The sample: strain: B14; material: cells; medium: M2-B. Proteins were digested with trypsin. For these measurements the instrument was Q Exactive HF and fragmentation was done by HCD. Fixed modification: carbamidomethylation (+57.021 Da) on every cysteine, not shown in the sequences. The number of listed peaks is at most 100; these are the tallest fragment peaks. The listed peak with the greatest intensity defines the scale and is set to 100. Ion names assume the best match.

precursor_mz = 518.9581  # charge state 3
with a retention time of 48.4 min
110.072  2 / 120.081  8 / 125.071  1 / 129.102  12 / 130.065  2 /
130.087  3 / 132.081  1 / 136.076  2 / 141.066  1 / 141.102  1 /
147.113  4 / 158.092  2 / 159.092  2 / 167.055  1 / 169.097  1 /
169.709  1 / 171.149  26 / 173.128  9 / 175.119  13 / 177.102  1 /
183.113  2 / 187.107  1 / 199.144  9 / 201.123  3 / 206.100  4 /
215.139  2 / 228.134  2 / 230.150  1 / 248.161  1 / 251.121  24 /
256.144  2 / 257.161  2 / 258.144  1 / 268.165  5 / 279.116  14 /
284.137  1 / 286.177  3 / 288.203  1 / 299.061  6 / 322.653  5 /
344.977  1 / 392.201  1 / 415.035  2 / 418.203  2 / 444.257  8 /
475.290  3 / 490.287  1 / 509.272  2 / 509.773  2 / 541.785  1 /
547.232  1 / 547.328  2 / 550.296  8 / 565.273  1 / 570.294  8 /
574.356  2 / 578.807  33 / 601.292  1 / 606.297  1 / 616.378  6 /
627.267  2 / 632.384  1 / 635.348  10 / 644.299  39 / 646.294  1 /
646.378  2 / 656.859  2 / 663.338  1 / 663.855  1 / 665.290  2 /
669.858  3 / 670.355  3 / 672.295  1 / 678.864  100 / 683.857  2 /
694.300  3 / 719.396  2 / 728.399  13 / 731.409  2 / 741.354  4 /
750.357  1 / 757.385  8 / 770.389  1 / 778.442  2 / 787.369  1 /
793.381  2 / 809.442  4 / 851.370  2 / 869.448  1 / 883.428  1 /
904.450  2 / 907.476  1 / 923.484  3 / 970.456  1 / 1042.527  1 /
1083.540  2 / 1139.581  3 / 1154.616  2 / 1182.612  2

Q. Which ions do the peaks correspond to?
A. 175.119 [y1] | 616.378 [y5] | 731.409 [y6] | 444.257 [y7++] | 550.296 [y9++] | 578.807 [y10++] | 635.348 [y11++] | 678.864 [y12++] | 728.399 [y13++] | 199.144 [b2] | 286.177 [b3] | 158.092 [y1-NH3] | 257.161 [y2-NH3] | 541.785 [y9-NH3++] | 1139.581 [y10-NH3] | 570.294 [y10-NH3++] | 669.858 [y12-H2O++] | 670.355 [y12-NH3++] | 719.396 [y13-H2O++] | 268.165 [b3-H2O] | 171.149 [a2] | 169.097 [internal-VS-H2O] | 173.128 [internal-SI-CO] | 183.113 [internal-SI-H2O] | 187.107 [internal-VS] | 201.123 [internal-SI] | 215.139 [internal-TI] | 258.144 [internal-SIG]

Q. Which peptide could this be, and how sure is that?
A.
1. VVSIGPDRDQTIVR 0.99
Looks chimeric with: MFIPENER, 2+, precursor 518.25. Ions: 279.116 [b2] | 392.201 [b3] | 418.203 [y3] | 644.299 [y5] | 757.385 [y6] | 904.450 [y7]